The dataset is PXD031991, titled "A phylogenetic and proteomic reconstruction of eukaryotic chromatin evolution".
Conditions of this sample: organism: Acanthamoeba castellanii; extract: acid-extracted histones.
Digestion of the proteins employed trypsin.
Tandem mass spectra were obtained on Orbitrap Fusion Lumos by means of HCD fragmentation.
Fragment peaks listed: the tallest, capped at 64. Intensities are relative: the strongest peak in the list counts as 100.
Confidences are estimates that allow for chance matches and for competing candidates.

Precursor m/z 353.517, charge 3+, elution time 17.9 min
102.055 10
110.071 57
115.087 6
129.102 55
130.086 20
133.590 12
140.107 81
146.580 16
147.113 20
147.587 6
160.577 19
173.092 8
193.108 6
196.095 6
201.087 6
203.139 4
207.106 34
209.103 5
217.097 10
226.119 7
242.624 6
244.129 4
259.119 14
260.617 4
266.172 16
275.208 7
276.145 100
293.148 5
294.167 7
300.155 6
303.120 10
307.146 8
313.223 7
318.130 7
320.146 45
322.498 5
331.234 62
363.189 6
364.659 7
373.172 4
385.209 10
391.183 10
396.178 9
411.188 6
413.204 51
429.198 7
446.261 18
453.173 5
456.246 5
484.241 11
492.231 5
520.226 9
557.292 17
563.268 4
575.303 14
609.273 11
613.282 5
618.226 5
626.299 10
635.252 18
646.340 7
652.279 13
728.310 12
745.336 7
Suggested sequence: IPDSAEDALK
Confidence: firm, 98%
PTMs: none; Matched intensity: 34%; Source protein: ABC1 atypical kinase-like domain-containing protein (GTHE00462_LOCUS4471, A0A7S4JBT6); Protein positions: 498-507
Fragment matches: 102.055 (Imm-E), 129.102 (y1-H2O), 130.086 (y1-NH3), 147.113 (y1), 300.155 (DAL internal), 313.223 (y3-H2O), 331.234 (y3), 385.209 (a4), 413.204 (b4), 429.198 (EDAL internal), 446.261 (y4), 456.246 (a5), 484.241 (b5), 557.292 (y5-H2O), 575.303 (y5), 613.282 (b6), 646.340 (y6), 728.310 (b7)